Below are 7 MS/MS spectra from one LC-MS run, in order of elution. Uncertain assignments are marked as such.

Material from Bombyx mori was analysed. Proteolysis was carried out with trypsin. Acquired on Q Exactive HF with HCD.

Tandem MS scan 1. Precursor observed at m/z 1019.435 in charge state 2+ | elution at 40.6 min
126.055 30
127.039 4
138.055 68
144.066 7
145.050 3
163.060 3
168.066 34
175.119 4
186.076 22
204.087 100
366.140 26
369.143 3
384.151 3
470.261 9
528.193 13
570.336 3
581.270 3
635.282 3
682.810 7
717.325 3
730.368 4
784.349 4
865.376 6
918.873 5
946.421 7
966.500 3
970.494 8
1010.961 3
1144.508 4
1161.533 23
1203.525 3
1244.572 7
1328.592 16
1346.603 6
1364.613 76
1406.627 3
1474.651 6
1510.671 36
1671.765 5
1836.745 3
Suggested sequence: N[Glycan:HexNAc2Hex2Fuc1]TSEC[Carbamidomethyl]GPLQR
Conf.: 90%
Intensity explained: 75%; Species: Bombyx mori; Order taken from the database: N1-E4, G6-Q9
Peaks accounted for: 138.055 = HexNAc fragment, 144.066 = HexNAc fragment, 168.066 = HexNAc-2H2O, 175.119 = y1, 186.076 = HexNAc-H2O, 204.087 = HexNAc, 366.140 = HexHexNAc, 528.193 = Hex2HexNAc, 570.336 = y5, 581.270 = Y0++, 682.810 = Y1++, 730.368 = y6, 784.349 = Y2++, 865.376 = Y3++, 1161.533 = Y0, 1364.613 = Y1, 1510.671 = Y1+Fuc

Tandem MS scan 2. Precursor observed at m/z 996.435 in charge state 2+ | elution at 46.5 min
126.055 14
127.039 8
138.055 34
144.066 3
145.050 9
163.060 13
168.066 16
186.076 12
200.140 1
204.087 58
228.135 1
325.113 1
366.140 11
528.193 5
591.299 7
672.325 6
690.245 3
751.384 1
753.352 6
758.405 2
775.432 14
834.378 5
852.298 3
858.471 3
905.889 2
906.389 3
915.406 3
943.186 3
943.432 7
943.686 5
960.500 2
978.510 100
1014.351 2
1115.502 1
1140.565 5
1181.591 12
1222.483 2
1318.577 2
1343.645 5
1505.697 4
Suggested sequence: unknown

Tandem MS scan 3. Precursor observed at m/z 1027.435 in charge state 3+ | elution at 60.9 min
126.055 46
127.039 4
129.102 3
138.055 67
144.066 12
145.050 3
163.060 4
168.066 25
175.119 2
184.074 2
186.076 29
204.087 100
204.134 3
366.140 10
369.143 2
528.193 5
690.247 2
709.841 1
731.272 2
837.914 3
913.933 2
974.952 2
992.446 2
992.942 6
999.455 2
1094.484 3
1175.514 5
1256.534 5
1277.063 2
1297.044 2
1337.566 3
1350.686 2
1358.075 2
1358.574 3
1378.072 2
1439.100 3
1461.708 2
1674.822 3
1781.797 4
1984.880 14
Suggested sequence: unidentified

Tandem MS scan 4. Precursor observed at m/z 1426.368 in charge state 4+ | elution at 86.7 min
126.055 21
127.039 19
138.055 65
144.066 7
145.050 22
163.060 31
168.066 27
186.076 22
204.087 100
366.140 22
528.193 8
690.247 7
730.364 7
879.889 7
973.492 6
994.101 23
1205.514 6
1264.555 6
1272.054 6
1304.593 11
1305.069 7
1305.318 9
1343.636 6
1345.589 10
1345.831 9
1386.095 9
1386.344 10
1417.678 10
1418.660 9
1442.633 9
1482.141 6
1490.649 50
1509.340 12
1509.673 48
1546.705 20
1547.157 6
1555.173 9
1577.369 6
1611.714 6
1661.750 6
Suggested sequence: unassigned

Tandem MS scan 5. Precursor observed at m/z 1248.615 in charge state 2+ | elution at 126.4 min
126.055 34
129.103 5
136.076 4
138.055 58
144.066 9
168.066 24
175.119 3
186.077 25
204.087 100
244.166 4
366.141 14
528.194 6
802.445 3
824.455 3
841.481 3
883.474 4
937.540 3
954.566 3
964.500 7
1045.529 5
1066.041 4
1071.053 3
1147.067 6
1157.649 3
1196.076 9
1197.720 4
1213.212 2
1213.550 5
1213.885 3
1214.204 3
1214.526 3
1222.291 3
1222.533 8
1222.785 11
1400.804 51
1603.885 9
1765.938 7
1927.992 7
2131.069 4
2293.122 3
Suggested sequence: not identified

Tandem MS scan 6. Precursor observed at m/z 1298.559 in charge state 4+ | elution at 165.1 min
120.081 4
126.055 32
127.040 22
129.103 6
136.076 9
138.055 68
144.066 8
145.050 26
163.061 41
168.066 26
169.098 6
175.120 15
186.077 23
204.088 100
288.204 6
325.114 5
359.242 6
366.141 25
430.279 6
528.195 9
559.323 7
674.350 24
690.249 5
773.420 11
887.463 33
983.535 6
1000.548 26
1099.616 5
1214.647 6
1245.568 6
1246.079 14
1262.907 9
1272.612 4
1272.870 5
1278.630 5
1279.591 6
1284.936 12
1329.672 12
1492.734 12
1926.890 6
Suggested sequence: no confident match

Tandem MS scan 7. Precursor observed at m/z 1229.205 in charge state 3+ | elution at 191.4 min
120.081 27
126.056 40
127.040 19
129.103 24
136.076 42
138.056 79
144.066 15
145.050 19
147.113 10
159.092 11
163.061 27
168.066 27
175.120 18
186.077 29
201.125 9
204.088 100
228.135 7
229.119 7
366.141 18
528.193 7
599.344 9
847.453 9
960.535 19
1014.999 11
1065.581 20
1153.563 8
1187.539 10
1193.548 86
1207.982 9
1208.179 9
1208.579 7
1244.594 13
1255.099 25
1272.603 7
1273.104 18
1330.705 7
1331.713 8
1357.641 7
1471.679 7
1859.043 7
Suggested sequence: no confident match